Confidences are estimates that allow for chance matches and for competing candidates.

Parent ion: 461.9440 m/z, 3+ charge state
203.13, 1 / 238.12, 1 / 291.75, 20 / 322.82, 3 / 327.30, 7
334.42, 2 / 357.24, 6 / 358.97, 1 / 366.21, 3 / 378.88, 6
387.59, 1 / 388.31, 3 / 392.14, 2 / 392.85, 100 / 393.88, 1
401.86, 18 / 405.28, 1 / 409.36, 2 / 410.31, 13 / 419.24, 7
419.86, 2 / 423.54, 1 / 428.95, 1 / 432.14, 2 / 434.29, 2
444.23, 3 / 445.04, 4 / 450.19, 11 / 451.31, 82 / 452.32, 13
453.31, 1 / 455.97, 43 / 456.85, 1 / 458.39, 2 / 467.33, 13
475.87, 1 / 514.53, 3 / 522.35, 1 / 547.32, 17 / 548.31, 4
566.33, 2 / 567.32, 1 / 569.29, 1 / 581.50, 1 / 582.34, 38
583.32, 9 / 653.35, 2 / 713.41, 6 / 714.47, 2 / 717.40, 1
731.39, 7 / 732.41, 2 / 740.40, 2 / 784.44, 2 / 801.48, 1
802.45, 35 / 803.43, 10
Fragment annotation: 392.85 is b5-H2O(2+) | 451.31 is y1 | 455.97 is precursor-H2O(3+) | 582.34 is y2 | 802.45 is b5 | 291.75 is y2(2+) | 401.86 is b5(2+) | 547.32 is b2 | 410.31 is y5-H2O(2+) | 452.32 is y1 M+1 | 803.43 is b5 M+1 | 583.32 is y2 M+1 | 731.39 is b4 | 419.24 is y5(2+) | 327.30 is y3(2+) | 713.41 is b4-H2O | 357.24 is b4-H2O(2+) | 548.31 is b2 M+1 | 366.21 is b4(2+) | 732.41 is b4 M+1 | 784.44 is b5-H2O | 714.47 is b4-H2O M+1
Candidate: [TMTpro]-ELPSAMK[TMTpro] (99%)
Chemical formula: C49[13C]14H108N10[15N]4O17S | Calculated monoisotopic mass: 1382.8089 Da | Mass error: +0.9 ppm | Matched intensity: 84% | Precursor neutral mass: 1382.810 Da | Residues whose order the peaks leave open: E1-L2, P3-S4

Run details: The sample derives from Rattus norvegicus. Recorded for this sample: strain: Sprague Dawley; material: supraoptic nucleus (neuronal cell bodies); group: treatments mixed within TMT plex: control and 48 h water deprivation; fraction: 12. Cleaved with trypsin. Setup: Orbitrap Fusion Lumos, CID. Fragment tolerance: 0.5 m/z.